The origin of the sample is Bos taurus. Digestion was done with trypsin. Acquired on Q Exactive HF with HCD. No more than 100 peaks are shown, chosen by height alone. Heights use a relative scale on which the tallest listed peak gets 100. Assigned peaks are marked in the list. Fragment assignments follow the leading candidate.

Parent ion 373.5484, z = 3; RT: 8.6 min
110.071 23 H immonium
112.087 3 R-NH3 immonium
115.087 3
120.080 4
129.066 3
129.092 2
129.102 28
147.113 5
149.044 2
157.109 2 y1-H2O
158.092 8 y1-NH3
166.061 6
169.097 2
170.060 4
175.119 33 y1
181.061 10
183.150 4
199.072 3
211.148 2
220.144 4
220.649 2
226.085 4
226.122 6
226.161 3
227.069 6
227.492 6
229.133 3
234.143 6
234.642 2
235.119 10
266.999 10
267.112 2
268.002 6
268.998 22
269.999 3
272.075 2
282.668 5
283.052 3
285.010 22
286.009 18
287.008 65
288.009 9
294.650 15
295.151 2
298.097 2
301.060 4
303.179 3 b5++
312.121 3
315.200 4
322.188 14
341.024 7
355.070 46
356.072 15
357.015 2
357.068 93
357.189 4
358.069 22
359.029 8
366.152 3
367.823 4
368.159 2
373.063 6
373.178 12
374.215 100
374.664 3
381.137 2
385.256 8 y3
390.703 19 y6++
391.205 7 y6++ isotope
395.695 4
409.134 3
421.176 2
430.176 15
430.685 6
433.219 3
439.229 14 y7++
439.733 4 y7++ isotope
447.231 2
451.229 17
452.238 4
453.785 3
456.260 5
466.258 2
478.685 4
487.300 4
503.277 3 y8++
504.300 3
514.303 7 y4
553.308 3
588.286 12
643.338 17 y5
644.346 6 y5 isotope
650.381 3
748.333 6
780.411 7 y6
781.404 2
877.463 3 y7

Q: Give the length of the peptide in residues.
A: It contains 9 residues.

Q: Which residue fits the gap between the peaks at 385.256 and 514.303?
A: Delta = 129.047; match: glutamate (E) (residue mass 129.043).

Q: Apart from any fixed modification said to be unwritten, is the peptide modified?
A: Modifications to report: none.

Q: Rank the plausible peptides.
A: LKPHEEPLR
Confidence: very strong, 99%
Not ruled out: nothing close